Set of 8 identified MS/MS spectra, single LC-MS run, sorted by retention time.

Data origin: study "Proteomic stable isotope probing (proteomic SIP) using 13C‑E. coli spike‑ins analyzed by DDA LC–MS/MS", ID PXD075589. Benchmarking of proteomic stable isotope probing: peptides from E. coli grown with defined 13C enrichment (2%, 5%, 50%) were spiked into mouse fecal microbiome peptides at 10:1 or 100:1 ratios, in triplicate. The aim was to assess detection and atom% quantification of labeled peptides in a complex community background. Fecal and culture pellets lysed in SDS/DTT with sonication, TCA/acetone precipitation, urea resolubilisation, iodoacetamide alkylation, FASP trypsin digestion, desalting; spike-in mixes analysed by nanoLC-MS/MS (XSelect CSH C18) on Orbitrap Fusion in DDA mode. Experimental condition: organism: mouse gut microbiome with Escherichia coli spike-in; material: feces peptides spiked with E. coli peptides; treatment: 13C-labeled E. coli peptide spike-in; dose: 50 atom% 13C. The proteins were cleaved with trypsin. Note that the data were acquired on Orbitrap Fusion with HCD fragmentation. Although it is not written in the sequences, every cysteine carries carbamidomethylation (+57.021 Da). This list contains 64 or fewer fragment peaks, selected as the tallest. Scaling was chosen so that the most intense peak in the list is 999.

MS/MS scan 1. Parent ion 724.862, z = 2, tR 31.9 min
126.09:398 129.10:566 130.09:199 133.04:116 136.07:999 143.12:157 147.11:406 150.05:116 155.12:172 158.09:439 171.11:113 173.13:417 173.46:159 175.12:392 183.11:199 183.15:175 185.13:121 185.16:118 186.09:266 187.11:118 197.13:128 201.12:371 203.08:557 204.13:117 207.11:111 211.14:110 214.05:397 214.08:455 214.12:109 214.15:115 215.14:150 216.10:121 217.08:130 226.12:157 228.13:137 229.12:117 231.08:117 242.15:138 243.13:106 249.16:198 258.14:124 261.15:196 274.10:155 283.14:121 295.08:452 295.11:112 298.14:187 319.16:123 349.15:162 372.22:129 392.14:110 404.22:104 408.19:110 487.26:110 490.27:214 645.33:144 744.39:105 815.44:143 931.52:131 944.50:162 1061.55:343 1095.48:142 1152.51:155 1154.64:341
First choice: M(+15.99)M(+15.99)PIEVEVQVNK
ID confidence: highly likely, 90%
Elemental formula: C61H105N15O21S2
Calculated monoisotopic mass: 1447.7051 Da
Bonds covered: 4 of 11
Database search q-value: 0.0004
Fragment matches: 147.11 y1+; 261.15 y2+; 944.50 y8+; 1154.64 y10+; 295.08 b2+; 129.10 y1-H2O+; 130.09 y1-NH3+; 231.08 b2-CH4SO+

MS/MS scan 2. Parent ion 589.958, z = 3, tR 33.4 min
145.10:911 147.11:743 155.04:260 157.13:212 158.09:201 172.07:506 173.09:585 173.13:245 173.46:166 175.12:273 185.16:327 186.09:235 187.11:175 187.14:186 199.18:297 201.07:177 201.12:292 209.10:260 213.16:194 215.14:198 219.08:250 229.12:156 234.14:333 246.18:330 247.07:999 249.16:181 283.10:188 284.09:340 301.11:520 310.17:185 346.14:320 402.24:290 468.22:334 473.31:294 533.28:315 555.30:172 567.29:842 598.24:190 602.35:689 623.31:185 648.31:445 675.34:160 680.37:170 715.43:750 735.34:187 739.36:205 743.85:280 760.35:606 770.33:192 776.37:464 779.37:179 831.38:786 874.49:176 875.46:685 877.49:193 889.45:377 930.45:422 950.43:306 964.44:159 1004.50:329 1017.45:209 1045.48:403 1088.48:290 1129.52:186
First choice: HASTAVIADYFDKDSK
ID confidence: almost certain, 99%
Elemental formula: C78H118N20O27
Calculated monoisotopic mass: 1766.8475 Da
Bonds covered: 8 of 15
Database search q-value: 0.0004
Fragment matches: 147.11 y1+; 234.14 y2+; 739.36 y6+; 1017.45 y8+; 1088.48 y9+; 209.10 b2+; 468.22 b5+; 567.29 b6+; 680.37 b7+

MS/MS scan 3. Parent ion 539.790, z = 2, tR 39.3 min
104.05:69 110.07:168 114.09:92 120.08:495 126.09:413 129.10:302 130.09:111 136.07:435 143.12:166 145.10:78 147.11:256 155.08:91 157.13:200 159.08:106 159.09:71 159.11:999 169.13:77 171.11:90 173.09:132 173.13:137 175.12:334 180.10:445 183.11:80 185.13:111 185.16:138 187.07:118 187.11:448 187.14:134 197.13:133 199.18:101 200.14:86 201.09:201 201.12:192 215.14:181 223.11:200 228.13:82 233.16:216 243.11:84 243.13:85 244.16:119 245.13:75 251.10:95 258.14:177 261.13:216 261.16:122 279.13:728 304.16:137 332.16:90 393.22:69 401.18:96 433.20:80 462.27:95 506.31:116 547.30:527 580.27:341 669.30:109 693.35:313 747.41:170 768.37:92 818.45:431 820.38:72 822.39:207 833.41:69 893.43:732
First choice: LM(+15.99)ASIPFAGR
ID confidence: highly likely, 90%
Elemental formula: C48H79N13O13S
Calculated monoisotopic mass: 1077.5641 Da
Bonds covered: 4 of 9
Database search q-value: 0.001
Fragment matches: 175.12 y1+; 547.30 y5+; 747.41 y7+; 818.45 y8+; 261.13 b2+; 332.16 b3+; 197.13 b2-CH4SO+; 401.18 b4-H2O+; 104.05 imm(M); 120.08 imm(F)

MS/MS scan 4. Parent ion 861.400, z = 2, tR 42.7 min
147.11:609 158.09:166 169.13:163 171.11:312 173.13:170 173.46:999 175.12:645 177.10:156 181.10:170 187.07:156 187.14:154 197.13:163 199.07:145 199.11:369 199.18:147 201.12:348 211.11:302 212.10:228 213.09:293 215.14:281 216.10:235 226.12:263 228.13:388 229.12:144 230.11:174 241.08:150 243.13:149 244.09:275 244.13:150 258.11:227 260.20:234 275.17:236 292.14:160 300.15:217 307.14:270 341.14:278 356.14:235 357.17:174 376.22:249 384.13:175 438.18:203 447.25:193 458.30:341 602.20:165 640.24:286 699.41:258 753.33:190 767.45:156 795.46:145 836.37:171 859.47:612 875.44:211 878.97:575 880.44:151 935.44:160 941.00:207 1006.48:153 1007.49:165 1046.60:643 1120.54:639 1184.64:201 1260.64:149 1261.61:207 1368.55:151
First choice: TPDQEEFAEEVATGAK
ID confidence: highly likely, 90%
Elemental formula: C73H112N18O30
Calculated monoisotopic mass: 1720.7792 Da
Bonds covered: 6 of 15
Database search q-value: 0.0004
Fragment matches: 147.11 y1+; 275.17 y3+; 376.22 y4+; 447.25 y5+; 875.44 y9+; 199.11 b2+; 201.12 y2-NH3+; 753.33 y14-H2O++; 181.10 b2-H2O+; 171.11 a2+

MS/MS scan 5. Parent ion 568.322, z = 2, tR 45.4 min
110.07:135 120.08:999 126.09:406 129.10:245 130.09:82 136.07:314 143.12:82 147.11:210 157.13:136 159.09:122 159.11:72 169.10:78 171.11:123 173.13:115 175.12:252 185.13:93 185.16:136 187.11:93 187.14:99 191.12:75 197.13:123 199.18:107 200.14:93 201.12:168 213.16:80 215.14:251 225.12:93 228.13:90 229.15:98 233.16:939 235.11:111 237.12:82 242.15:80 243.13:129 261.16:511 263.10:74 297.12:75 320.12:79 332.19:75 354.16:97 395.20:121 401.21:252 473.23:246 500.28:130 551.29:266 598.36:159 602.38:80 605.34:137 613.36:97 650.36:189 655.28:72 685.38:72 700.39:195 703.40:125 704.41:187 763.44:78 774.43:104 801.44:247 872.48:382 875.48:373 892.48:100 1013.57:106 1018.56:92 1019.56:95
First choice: LFTGDIGAITK
ID confidence: highly likely, 90%
Elemental formula: C52H86N12O16
Calculated monoisotopic mass: 1134.6285 Da
Bonds covered: 4 of 10
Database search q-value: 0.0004
Fragment matches: 147.11 y1+; 602.38 y6+; 774.43 y8+; 875.48 y9+; 261.16 b2+; 129.10 y1-H2O+; 130.09 y1-NH3+; 401.21 b4-H2O+; 233.16 a2+; 242.15 int(IGA); 120.08 imm(F)
Another precursor seems to contribute: ELELVGVGYR (2+), giving 175.12 y1+; 243.13 b2+; 395.20 y3+; 551.29 y5+; 650.36 y6+; 763.44 y7+; 892.48 y8+

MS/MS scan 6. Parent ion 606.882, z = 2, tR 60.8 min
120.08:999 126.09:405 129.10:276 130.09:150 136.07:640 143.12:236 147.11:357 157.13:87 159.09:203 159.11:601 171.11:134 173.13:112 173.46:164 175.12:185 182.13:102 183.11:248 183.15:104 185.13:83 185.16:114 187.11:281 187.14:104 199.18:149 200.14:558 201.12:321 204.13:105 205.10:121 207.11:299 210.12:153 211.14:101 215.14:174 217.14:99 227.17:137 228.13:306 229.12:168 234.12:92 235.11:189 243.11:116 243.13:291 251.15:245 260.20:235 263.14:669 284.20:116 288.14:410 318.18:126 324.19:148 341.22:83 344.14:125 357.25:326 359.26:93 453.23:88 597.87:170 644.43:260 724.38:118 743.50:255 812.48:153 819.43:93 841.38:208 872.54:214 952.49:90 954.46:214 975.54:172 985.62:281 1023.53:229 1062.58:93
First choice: QVLEVTALVLK
ID confidence: almost certain, 99%
Elemental formula: C56H101N13O16
Calculated monoisotopic mass: 1211.7489 Da
Bonds covered: 7 of 10
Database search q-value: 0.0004
Fragment matches: 147.11 y1+; 260.20 y2+; 359.26 y3+; 644.43 y6+; 743.50 y7+; 872.54 y8+; 985.62 y9+; 228.13 b2+; 341.22 b3+; 129.10 y1-H2O+; 130.09 y1-NH3+; 210.12 b2-H2O+; 324.19 b3-NH3+; 453.23 b4-NH3+; 724.38 b7-NH3+; 200.14 a2+; 597.87 parent-H2O++; 284.20 int(ALV)

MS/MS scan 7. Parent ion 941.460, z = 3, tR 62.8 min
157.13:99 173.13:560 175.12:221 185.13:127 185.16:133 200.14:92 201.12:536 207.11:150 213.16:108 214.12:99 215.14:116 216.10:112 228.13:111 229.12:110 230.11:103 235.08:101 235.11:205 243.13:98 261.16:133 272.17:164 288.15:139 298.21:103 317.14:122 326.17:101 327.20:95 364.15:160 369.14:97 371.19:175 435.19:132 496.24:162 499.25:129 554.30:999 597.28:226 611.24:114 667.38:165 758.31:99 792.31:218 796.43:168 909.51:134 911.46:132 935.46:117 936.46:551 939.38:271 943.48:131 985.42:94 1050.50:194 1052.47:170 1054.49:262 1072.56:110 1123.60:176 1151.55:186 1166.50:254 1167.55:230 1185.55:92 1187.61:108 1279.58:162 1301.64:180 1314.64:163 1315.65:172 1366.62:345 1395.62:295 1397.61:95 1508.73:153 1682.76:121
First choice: VIHNPSYDQLFIDETNPELTGYEK
ID confidence: highly likely, 90%
Elemental formula: C127H188N30O43
Calculated monoisotopic mass: 2821.3447 Da
Bonds covered: 9 of 23
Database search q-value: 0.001
Fragment matches: 496.24 y4+; 597.28 y5+; 936.46 y8+; 1050.50 y9+; 1151.55 y10+; 1395.62 y12+; 213.16 b2+; 1054.49 b9+; 1314.64 b11+; 185.16 a2+; 1315.65 b11+ M+1

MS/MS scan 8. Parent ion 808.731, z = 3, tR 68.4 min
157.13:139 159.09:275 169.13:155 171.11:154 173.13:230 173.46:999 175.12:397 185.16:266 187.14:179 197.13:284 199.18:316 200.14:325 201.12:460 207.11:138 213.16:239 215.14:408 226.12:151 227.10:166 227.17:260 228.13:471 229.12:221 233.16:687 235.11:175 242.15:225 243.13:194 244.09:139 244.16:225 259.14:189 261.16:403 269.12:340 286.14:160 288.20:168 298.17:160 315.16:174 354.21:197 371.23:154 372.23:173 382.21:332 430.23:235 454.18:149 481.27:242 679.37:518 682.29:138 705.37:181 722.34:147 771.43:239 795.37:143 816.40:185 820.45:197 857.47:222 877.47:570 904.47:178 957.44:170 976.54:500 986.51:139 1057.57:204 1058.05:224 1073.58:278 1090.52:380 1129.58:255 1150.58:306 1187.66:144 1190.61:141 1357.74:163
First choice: FIIHGFIDKGEEGWLLDM(+15.99)CK
ID confidence: highly likely, 90%
Elemental formula: C111H166N26O31S2
Calculated monoisotopic mass: 2423.1654 Da
Bonds covered: 5 of 19
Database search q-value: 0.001
Fragment matches: 454.18 y3+; 682.29 y5+; 795.37 y6+; 957.44 y16++; 261.16 b2+; 233.16 a2+; 159.09 imm(W)